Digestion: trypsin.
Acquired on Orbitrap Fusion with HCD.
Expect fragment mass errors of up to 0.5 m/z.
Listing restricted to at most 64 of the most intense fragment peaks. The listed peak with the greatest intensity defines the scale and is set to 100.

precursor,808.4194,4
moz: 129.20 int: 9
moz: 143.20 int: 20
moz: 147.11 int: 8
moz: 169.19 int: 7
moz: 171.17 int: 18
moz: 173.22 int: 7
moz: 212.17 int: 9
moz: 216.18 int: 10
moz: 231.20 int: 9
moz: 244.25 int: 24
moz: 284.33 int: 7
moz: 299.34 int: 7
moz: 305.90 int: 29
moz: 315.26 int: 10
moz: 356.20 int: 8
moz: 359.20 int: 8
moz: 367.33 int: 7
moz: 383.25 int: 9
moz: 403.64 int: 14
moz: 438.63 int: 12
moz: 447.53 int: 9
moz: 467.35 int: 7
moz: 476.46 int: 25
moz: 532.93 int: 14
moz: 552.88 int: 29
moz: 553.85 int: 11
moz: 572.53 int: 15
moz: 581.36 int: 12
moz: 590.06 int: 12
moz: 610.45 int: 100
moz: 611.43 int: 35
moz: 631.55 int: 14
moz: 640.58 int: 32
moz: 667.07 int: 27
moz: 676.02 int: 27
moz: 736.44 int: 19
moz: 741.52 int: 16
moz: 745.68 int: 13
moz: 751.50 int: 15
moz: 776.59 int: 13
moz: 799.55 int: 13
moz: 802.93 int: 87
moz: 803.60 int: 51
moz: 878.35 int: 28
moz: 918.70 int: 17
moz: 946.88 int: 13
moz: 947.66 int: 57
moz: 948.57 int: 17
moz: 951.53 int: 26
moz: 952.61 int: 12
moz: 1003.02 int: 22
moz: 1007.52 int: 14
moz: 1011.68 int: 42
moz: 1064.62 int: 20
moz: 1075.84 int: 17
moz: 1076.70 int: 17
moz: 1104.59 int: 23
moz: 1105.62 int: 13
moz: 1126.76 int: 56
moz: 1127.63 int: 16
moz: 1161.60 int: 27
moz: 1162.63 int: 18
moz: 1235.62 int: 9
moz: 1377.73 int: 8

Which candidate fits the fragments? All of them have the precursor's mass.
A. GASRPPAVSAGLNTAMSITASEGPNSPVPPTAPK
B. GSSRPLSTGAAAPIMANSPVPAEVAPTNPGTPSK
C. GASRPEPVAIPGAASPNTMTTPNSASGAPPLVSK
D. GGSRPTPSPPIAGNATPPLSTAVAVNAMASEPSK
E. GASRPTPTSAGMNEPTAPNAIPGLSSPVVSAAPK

Answer: A

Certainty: 0.99
Annotated peaks: y6 = 610.45, parent-18^4 = 803.60, y6+i = 611.43, b14^2 = 640.58, y11^2 = 552.88, y6^2 = 305.90, y12 or b13-17 = 1161.60, b15^2 = 676.02, b11 = 951.53, b11^2 = 476.46, y2 = 244.25, y11 = 1104.59, b12 = 1064.62, b8 = 736.44, b20-18^2 = 918.70, b16^2 = 741.52, b12^2 = 532.93, y10 = 1007.52, y11+i = 1105.62, b13^2 = 590.06, b11+i = 952.61, y3 = 315.26, b3 = 216.18, b2 or y1-18 = 129.20, y1 = 147.11, y14 = 1377.73, b11-18^2 = 467.35